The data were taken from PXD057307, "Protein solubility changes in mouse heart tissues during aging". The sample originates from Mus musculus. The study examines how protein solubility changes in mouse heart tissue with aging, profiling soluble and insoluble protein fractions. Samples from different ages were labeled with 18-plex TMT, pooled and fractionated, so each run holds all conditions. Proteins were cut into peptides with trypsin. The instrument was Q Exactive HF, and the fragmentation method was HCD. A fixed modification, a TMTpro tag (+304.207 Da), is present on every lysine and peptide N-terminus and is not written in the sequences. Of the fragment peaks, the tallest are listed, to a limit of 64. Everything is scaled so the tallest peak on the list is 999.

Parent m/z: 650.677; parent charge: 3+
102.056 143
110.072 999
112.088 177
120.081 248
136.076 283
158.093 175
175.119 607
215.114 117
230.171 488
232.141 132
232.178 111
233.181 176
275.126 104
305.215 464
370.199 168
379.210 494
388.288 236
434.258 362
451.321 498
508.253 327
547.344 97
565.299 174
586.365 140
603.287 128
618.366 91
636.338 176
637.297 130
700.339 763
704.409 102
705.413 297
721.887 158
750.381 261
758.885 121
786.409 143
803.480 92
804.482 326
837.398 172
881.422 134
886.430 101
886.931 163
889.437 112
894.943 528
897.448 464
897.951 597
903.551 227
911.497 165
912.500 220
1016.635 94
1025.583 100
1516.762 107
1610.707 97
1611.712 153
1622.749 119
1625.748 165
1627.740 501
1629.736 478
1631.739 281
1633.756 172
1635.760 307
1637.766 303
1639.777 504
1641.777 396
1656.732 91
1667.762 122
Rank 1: EMANMKEEFGR (prob. 99%)
Mods: only the fixed ones | Formula: C71[13C]14H138N18[15N]4O25S2 | From protein: Myosin-6 (Myh6, Q02566) | Protein's organism: Mus musculus | Order not fixed by the main ion series: none
Ion assignments:
102.056 143 E immonium
110.072 999 ?
112.088 177 R-NH3 immonium
120.081 248 F immonium
136.076 283 ?
158.093 175 y1-NH3
175.119 607 y1
215.114 117 y2-NH3
230.171 488 ?
232.141 132 y2
232.178 111 ?
233.181 176 ?
275.126 104 ?
305.215 464 whole tag
370.199 168 ?
379.210 494 y3
388.288 236 ?
434.258 362 b1
451.321 498 ?
508.253 327 y4
547.344 97 ?
565.299 174 b2
586.365 140 ?
603.287 128 ?
618.366 91 ?
636.338 176 b3
637.297 130 y5
700.339 763 ?
704.409 102 ?
705.413 297 ?
721.887 158 b7 2+
750.381 261 b4
758.885 121 y10 2+
786.409 143 b8 2+
803.480 92 ?
804.482 326 ?
837.398 172 ?
881.422 134 b5
886.430 101 ?
886.931 163 ?
889.437 112 ?
894.943 528 ?
897.448 464 ?
897.951 597 ?
903.551 227 ?
911.497 165 ?
912.500 220 ?
1016.635 94 ?
1025.583 100 ?
1516.762 107 y10
1610.707 97 ?
1611.712 153 ?
1622.749 119 ?
1625.748 165 ?
1627.740 501 ?
1629.736 478 ?
1631.739 281 ?
1633.756 172 ?
1635.760 307 ?
1637.766 303 ?
1639.777 504 ?
1641.777 396 ?
1656.732 91 ?
1667.762 122 ?